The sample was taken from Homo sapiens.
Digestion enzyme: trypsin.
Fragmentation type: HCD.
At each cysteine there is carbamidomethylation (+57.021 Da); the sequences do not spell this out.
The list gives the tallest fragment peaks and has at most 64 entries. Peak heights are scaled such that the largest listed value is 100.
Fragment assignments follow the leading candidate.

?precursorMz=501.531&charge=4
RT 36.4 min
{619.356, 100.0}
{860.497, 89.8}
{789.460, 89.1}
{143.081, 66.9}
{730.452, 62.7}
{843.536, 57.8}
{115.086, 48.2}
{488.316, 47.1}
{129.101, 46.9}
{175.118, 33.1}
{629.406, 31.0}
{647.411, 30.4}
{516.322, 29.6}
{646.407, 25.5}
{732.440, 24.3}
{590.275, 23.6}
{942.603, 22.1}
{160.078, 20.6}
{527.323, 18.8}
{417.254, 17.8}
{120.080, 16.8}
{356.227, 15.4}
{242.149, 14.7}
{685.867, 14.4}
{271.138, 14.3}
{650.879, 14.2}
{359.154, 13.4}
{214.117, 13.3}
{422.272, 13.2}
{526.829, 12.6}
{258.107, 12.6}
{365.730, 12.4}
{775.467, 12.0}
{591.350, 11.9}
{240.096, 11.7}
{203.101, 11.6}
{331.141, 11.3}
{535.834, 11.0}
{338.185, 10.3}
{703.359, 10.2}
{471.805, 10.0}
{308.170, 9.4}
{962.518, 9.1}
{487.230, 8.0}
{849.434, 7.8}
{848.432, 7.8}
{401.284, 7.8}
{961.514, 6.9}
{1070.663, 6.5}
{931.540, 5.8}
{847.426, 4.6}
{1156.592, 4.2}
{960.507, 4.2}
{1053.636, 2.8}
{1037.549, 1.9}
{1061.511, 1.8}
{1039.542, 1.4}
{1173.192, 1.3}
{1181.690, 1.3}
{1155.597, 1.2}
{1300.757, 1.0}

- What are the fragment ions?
  y6 = 730.452 | y7 = 843.536 | y1 = 175.118 | y5 = 629.406 | y4 = 516.322 | b5 = 590.275 | y8 = 942.603 | y9-NH3(2+) = 527.323 | y3 = 417.254 | y11(2+) = 650.879 | int. TEQ = 359.154 | y7(2+) = 422.272 | y9-H2O(2+) = 526.829 | y6(2+) = 365.730 | y10-H2O(2+) = 591.350 | int. VAC = 331.141 | y9(2+) = 535.834 | b6 = 703.359 | y8(2+) = 471.805 | y9 = 1070.663 | y9-NH3 = 1053.636 | b9 = 1061.511 | y10-H2O = 1181.690 | y11 = 1300.757

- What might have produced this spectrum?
  MKVACITEQVLTLVNKR
Confidence: 99%

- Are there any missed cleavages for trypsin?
  2 in total, after K2 and K16.

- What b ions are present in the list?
  b5, b6 and b9.

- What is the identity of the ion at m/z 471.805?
  m/z 471.805 is y8(2+): the last 8 residues (VLTLVNKR), charge 2+.